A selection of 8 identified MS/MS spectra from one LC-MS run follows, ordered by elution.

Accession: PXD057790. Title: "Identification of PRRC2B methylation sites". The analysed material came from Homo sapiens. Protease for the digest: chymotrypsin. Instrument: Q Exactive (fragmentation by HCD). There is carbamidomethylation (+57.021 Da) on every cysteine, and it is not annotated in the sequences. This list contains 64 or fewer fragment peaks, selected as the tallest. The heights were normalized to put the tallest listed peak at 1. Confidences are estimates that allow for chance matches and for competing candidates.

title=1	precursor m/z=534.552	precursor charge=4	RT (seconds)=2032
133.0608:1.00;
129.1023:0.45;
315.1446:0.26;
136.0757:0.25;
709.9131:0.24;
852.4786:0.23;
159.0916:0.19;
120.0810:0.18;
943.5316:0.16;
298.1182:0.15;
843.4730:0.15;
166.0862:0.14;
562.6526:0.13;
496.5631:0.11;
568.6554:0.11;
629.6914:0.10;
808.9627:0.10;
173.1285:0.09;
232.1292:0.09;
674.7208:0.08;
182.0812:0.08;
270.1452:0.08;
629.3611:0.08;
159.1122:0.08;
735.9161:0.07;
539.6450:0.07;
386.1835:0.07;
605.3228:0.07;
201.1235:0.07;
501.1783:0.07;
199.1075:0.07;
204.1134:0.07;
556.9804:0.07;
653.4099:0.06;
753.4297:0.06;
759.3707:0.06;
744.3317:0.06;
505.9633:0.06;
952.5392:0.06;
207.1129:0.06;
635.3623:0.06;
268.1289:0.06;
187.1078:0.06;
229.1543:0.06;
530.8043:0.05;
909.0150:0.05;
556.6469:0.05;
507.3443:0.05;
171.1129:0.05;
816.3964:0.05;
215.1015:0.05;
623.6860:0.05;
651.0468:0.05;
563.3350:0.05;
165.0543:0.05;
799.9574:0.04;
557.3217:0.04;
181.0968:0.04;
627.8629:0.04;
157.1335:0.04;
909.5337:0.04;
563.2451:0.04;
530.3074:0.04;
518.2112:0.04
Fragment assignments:
133.0608	y1 +N
232.1292	y2 +V
129.1023	b2 2+ +KK
709.9131	b12 2+
505.9633	b13 3+ +P
808.9627	b14 2+ +T
539.6450	b14 3+
852.4786	b15 2+ +S
568.6554	b15 3+
909.0150	b16 2+ +I
952.5392	b17 2+ +S
635.3623	b17 3+
215.1015	y2-NH3
627.8629	b11-NH3 2+
799.9574	b14-H2O 2+
843.4730	b15-H2O 2+
943.5316	b17-H2O 2+
159.1122	int SV-CO
171.1129	int GI
173.1285	int SI-CO
181.0968	int PT-H2O
187.1078	int SV
199.1075	int PT
201.1235	int SI
120.0810	Imm-F
Candidate peptides:
1. KKEKEMKKGIAFPTSISVN (prob. 0.90)
Calculated mass: 2134.1820 Da
Share of listed intensity explained: 53%
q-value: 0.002
Peptide ends: one end was not made by the enzyme

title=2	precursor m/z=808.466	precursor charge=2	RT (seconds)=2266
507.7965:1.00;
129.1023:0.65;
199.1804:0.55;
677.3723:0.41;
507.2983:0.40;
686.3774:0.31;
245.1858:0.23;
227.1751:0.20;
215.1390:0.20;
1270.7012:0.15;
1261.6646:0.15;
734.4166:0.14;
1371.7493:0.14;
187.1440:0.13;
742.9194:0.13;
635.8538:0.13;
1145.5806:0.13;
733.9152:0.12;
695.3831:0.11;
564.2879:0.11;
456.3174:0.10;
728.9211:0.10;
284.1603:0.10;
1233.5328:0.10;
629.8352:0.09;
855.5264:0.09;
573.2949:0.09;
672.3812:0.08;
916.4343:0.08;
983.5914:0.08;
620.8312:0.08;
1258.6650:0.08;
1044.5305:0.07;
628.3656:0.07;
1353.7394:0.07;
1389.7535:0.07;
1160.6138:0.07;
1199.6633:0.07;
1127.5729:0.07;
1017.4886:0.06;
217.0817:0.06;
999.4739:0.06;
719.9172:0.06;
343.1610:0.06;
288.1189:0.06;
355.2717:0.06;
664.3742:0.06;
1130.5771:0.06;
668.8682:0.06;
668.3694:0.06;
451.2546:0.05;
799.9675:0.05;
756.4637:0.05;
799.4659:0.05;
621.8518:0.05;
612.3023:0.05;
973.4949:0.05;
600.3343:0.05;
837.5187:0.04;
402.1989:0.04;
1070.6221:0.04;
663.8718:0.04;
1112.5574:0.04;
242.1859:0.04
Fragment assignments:
245.1858	y2 +LL
1160.6138	y12
1261.6646	y13 +T
1389.7535	y14 +K
695.3831	y14 2+
227.1751	b2 +LI
355.2717	b3 +K
456.3174	b4 +T
628.3656	b6 +GD
756.4637	b7 +K
855.5264	b8 +V
983.5914	b10 +GA
1070.6221	b11 +S
1199.6633	b12 +E
600.3343	b12 2+
1270.7012	b13 +A
635.8538	b13 2+
1371.7493	b14 +T
686.3774	b14 2+
742.9194	b15 2+ +L
837.5187	b8-H2O
1353.7394	b14-H2O
677.3723	b14-H2O 2+
733.9152	b15-H2O 2+
199.1804	a2
799.4659	prec-H2O 2+
187.1440	int TL-CO
215.1390	int TL
217.0817	int SE
242.1859	int IK
288.1189	int ASE
402.1989	int KTGD
734.4166	b15-H2O 2+ isotope
799.9675	prec-H2O 2+ isotope
Candidate peptides:
1. LIKTGDKVGASEATLL (prob. 0.99)
Calculated mass: 1614.9192 Da
Share of listed intensity explained: 52%
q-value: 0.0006
Peptide ends: one end was not made by the enzyme

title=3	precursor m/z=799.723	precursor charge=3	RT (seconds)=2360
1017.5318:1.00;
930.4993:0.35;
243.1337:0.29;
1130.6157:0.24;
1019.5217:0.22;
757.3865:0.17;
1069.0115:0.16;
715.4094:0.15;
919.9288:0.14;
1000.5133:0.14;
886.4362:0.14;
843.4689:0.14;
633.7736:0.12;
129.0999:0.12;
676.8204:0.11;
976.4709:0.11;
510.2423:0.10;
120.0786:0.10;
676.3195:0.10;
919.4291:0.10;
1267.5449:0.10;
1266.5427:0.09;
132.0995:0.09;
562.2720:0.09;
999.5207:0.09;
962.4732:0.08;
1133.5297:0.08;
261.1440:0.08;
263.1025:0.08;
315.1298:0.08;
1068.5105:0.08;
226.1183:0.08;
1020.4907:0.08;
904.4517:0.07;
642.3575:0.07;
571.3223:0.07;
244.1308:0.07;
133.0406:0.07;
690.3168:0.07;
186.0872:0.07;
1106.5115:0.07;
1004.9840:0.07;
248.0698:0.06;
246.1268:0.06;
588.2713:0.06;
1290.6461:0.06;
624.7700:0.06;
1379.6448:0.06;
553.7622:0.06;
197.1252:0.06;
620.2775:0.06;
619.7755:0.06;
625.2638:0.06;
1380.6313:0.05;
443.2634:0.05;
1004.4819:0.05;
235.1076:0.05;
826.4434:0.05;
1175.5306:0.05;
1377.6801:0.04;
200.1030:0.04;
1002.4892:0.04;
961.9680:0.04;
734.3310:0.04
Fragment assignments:
132.0995	y1 +L
261.1440	y2 +E
715.4094	y6
843.4689	y7 +Q
930.4993	y8 +S
1017.5318	y9 +S
1130.6157	y10 +I
1290.6461	y11 +C
1377.6801	y12 +S
244.1308	b2 +DK
443.2634	b4 +KA
571.3223	b5 +Q
642.3575	b6 +A
757.3865	b7 +D
904.4517	b8 +F
510.2423	b9 2+ +D
1106.5115	b10 +S
553.7622	b10 2+
1266.5427	b11 +C
633.7736	b11 2+
690.3168	b12 2+ +I
919.4291	b16 2+
1004.4819	b18 2+ +IG
1068.5105	b19 2+ +Q
243.1337	y2-H2O
826.4434	y7-NH3
999.5207	y9-H2O
1000.5133	y9-NH3
226.1183	b2-H2O
886.4362	b8-H2O
624.7700	b11-H2O 2+
625.2638	b11-NH3 2+
186.0872	int GQ
200.1030	int AQ
235.1076	int DF-CO
248.0698	int SC
263.1025	int DF
315.1298	int QAD
120.0786	Imm-F
919.9288	b16 2+ isotope
1004.9840	b18 2+ isotope
1069.0115	b19 2+ isotope
1267.5449	b11 isotope
Candidate peptides:
1. DKKAQADFDSCISSQRIGQEL at M+1 (prob. 0.99)
Calculated mass: 2395.1438 Da
Share of listed intensity explained: 76%
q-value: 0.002

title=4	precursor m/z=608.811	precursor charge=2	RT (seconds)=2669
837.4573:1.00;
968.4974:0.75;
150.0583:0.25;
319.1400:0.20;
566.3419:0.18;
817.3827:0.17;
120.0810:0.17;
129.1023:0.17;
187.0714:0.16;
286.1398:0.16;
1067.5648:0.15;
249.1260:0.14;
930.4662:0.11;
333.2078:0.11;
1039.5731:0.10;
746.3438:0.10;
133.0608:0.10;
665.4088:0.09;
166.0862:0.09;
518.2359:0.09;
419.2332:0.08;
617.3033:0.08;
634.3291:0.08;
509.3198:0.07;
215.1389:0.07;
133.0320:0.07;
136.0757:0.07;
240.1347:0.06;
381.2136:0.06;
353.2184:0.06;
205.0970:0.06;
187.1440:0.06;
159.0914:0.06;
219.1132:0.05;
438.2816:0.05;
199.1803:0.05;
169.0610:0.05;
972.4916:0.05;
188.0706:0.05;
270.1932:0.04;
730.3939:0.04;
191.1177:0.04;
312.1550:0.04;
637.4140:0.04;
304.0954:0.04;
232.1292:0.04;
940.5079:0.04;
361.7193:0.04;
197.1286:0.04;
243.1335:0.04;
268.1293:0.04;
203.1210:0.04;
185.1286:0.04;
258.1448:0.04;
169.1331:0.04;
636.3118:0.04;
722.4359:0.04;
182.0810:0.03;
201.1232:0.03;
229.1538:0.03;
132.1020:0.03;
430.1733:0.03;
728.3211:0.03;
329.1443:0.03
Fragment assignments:
182.0810	y1 +Y
319.1400	y2 +H
518.2359	y4 +AQ
617.3033	y5 +V
746.3438	y6 +E
817.3827	y7 +A
930.4662	y8 +L
187.0714	b2 +EG
286.1398	b3 +V
430.1733	y3-NH3
169.0610	b2-H2O
268.1293	b3-H2O
381.2136	b4-H2O
258.1448	a3
136.0757	Imm-Y
Candidate peptides:
1. EGVLAEVAQHY at M+1 (prob. 0.90)
Calculated mass: 1214.5932 Da
Share of listed intensity explained: 22%
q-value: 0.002
Probable second peptide in the scan: RLPAAGVGDMVM, charge 2, m/z 608.81; its peaks: y1 150.0583, y2 249.1260, b2 270.1932, b4 438.2816, b5 509.3198, b6 566.3419, b7 665.4088, b9 837.4573, b10 968.4974, b11 1067.5648

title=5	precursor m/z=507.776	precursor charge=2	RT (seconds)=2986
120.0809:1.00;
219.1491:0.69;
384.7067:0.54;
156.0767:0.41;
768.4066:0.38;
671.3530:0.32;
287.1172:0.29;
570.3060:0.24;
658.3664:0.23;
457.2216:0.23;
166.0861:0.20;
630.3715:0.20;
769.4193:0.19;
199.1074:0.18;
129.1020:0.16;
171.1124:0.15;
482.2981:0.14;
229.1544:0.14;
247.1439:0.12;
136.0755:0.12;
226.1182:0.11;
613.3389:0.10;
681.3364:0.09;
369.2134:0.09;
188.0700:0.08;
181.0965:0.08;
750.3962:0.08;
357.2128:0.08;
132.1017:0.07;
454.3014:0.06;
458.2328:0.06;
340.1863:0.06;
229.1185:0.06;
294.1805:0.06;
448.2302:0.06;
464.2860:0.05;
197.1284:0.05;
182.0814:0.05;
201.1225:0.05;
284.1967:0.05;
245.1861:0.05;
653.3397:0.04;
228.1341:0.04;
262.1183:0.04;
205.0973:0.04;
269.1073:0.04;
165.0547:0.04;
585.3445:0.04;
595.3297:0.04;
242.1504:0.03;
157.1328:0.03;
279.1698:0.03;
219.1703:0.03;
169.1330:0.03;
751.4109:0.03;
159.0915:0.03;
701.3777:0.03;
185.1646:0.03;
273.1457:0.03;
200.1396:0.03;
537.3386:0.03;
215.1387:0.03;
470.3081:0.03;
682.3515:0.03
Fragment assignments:
156.0767	y1 +H
287.1172	y2 +M
457.2216	y4 +GI
570.3060	y5 +L
671.3530	y6 +T
768.4066	y7 +P
384.7067	y7 2+
247.1439	b2 +VF
269.1073	y2-H2O
653.3397	y6-H2O
750.3962	y7-H2O
219.1491	a2
171.1124	int LG
181.0965	int PT-H2O
197.1284	int TL-H2O
199.1074	int PT
215.1387	int TL
284.1967	int LGI
369.2134	int PTLG
482.2981	int PTLGI
613.3389	int PTLGIM
120.0809	Imm-F
Candidate peptides:
1. VFPTLGIMH (prob. 0.99)
Calculated mass: 1013.5368 Da
Share of listed intensity explained: 65%
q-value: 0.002
Peptide ends: one end was not made by the enzyme

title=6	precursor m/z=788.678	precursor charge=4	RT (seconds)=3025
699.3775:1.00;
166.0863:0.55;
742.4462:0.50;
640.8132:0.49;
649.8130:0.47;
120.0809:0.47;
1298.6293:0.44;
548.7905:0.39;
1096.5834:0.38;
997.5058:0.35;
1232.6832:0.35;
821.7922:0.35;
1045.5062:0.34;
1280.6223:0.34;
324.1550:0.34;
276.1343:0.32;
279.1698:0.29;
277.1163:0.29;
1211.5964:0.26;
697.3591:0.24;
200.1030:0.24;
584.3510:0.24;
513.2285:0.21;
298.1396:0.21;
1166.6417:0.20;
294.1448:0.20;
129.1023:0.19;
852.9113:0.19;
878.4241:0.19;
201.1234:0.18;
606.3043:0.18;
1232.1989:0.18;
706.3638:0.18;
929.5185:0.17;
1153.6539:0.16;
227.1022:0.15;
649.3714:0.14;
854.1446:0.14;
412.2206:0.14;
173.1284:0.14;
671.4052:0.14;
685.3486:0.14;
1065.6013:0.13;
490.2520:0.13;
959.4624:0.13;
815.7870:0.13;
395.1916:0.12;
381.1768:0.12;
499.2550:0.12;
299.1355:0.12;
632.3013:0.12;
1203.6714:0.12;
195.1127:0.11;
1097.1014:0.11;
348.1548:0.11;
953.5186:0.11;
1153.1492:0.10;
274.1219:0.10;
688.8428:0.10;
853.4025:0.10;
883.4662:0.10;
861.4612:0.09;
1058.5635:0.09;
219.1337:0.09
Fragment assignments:
166.0863	y1 +F
294.1448	y2 +Q
671.4052	b7
742.4462	b8 +A
1065.6013	b11 +PPE
1166.6417	b12 +T
1153.1492	b22 2+
1203.6714	b23 2+ +T
821.7922	b24 3+ +G
854.1446	b25 3+ +P
276.1343	y2-H2O
277.1163	y2-NH3
348.1548	y3-NH3
299.1355	b4-H2O
412.2206	b5-H2O
298.1396	int PEA
324.1550	int PPE
381.1768	int GPPE
395.1916	int APPE
120.0809	Imm-F
1153.6539	b22 2+ isotope
Candidate peptides:
1. ASASIKIAPPETPDSKVRMVIITGPPEAQF at M+1 (prob. 0.90)
Calculated mass: 3149.6795 Da
Share of listed intensity explained: 33%
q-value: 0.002

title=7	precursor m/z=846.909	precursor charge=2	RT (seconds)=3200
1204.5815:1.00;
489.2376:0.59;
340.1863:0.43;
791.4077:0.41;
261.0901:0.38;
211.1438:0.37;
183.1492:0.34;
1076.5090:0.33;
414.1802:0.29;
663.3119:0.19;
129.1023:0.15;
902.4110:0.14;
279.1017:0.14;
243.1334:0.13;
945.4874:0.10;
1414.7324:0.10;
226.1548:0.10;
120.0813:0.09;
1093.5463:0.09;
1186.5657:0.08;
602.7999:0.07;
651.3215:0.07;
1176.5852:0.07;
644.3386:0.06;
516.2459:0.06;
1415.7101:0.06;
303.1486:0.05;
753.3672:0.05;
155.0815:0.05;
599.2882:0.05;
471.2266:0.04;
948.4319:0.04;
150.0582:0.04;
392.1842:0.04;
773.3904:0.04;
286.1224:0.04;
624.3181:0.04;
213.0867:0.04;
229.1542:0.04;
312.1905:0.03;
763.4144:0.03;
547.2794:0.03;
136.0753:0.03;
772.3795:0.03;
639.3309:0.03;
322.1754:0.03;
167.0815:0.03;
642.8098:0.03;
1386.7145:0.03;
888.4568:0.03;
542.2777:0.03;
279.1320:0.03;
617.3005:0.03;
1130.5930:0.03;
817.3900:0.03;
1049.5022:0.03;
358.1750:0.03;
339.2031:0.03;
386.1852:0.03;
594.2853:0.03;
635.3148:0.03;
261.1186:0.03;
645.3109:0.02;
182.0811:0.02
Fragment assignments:
150.0582	y1 +M
279.1017	y2 +E
392.1842	y3 +L
489.2376	y4 +P
617.3005	y5 +Q
902.4110	y8 +PGM
226.1548	b2 +KP
644.3386	b6
791.4077	b7 +F
888.4568	b8 +P
945.4874	b9 +G
1076.5090	b10 +M
1204.5815	b11 +Q
602.7999	b11 2+
651.3215	b12 2+ +P
1414.7324	b13 +L
772.3795	b14 2+ +E
261.0901	y2-H2O
471.2266	y4-H2O
599.2882	y5-H2O
773.3904	b7-H2O
1186.5657	b11-H2O
594.2853	b11-NH3 2+
642.8098	b12-NH3 2+
763.4144	a7
1176.5852	a11
1386.7145	a13
155.0815	int PG
183.1492	int PL-CO
211.1438	int PL
243.1334	int LE
286.1224	int PGM
322.1754	int PLE-H2O
339.2031	int QPL
340.1863	int PLE
358.1750	int PPY
414.1802	int PGMQ
516.2459	int PPYSA
624.3181	int PGMQPL
663.3119	int PPYSAF
120.0813	Imm-F
136.0753	Imm-Y
Candidate peptides:
1. KPPYSAFPGMQPLEM (prob. 0.99)
Calculated mass: 1691.8051 Da
Share of listed intensity explained: 87%
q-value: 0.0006
Peptide ends: one end was not made by the enzyme

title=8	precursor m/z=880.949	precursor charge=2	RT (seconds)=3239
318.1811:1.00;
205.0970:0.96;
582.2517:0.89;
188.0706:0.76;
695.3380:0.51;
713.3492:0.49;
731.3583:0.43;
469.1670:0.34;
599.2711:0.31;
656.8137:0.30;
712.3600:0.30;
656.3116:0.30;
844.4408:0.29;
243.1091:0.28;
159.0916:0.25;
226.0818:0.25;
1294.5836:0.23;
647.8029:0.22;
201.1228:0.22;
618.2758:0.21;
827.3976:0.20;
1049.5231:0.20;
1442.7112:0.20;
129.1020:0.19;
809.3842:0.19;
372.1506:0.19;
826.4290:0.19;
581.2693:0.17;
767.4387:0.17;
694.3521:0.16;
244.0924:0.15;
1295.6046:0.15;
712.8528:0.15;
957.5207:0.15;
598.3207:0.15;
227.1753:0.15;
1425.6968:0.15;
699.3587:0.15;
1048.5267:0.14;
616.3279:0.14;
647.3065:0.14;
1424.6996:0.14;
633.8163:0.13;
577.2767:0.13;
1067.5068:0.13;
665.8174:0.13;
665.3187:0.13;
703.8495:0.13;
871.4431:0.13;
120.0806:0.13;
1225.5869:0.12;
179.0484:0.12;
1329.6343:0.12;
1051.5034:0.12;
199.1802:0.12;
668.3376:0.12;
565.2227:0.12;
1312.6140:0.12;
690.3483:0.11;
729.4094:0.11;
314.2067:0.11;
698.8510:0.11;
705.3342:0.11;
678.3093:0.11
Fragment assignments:
205.0970	y1 +W
318.1811	y2 +L
1048.5267	y9
243.1091	b2 +QN
372.1506	b3 +E
599.2711	b5 +NL
712.3600	b6 +I
827.3976	b7 +D
1329.6343	b12
665.3187	b12 2+
1442.7112	b13 +L
226.0818	b2-NH3
469.1670	b4-NH3
581.2693	b5-H2O
582.2517	b5-NH3
694.3521	b6-H2O
695.3380	b6-NH3
809.3842	b7-H2O
1067.5068	b9-NH3
577.2767	b10-H2O 2+
1312.6140	b12-NH3
656.3116	b12-H2O 2+
1424.6996	b13-H2O
1425.6968	b13-NH3
712.8528	b13-H2O 2+
713.3492	b13-NH3 2+
871.4431	prec-H2O 2+
199.1802	int LI-CO
201.1228	int SL
227.1753	int LI
244.0924	int NE
314.2067	int SLL
159.0916	Imm-W
656.8137	b12-H2O 2+ isotope
665.8174	b12 2+ isotope
1049.5231	y9 isotope
Candidate peptides:
1. QNENLIDKESASLLW at M+1 (prob. 0.99)
Calculated mass: 1758.8788 Da
Share of listed intensity explained: 65%
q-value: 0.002